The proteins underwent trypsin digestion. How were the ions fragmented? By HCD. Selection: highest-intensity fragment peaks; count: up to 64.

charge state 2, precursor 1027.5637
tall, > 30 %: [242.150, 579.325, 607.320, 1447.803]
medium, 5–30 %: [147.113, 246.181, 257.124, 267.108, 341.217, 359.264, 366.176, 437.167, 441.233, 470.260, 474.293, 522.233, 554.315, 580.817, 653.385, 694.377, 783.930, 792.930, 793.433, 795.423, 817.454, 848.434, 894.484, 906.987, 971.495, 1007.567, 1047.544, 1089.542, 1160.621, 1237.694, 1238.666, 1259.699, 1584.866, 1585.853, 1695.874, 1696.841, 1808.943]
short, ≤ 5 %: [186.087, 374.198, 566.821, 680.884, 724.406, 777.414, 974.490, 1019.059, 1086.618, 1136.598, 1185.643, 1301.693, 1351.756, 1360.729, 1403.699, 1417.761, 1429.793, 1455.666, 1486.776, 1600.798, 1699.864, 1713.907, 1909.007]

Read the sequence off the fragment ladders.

Precursor (2+) at m/z 1027.5637: neutral mass 2053.113 Da.

The y-ion series, read from the C-terminus, with a start of 19.018 (water plus a proton):
y1 147.113: +128.095 = K
y2 246.181: +99.068 = V
y3 359.264: +113.083 = L/I
y4 474.293: +115.029 = D
y6 694.377: +220.084 = a gap, perhaps G + Y
y7 795.423: +101.046 = T
y8 894.484: +99.061 = V
y9 1007.567: +113.083 = L/I
y? 1447.803: +440.236 = a gap of unknown composition
y? 1584.866: +137.063 = H
y? 1713.907: +129.041 = E
Taking the last y ion from MH+ leaves 340.21 = a gap of unknown composition

Reading from the N-terminal end, the b series starts at a proton (1.007):
b2 242.150: +241.143 = a gap, perhaps L/I + Q
b3 341.217: +99.067 = V
b4 470.260: +129.043 = E
b5 607.320: +137.060 = H
b7 817.454: +210.134 = a gap, perhaps L/I + P
b9 1047.544: +230.090 = a gap, perhaps E + T, or M + V
b10 1160.621: +113.077 = L/I
b11 1259.699: +99.078 = V
b12 1360.729: +101.030 = T
b13 1417.761: +57.032 = G
b? 1808.943: +391.182 = a gap of unknown composition
From the last b ion up to MH+ less water: 227.17 = a gap, perhaps K + V

The complement of y 474.293 lies 163.07 from b 1417.761: Y

Sequence with mass gaps: {241.143}VEH{210.134}{230.090}LVTGYDLVK. L is written for L/I.

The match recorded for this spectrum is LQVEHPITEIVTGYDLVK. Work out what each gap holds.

241.143 = LQ (calculated 241.143)
210.134 = PI (calculated 210.137)
230.090 = TE (calculated 230.090)
The whole peptide comes to 2053.110 Da, against 2053.113 measured.

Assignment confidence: 99%
Ions assigned:
147.11  y1
246.18  y2
359.26  y3
474.29  y4
694.38  y6
795.42  y7
894.48  y8
1007.57  y9
1447.80  y13
724.41  y13++
1584.87  y14
792.93  y14++
1713.91  y15
906.99  y16++
242.15  b2
341.22  b3
470.26  b4
607.32  b5
817.45  b7
1047.54  b9
1160.62  b10
580.82  b10++
1259.70  b11
1360.73  b12
680.88  b12++
1417.76  b13
1695.87  b15
848.43  b15++
1808.94  b16
777.41  y7-H2O
1429.79  y13-H2O
783.93  y14-H2O++
579.33  a5
1019.06  prec-NH3++
267.11  internal EH
366.18  internal VEH
437.17  internal TGYD
441.23  internal PITE
554.32  internal PITEI
653.39  internal PITEIV
793.43  y14++ iso1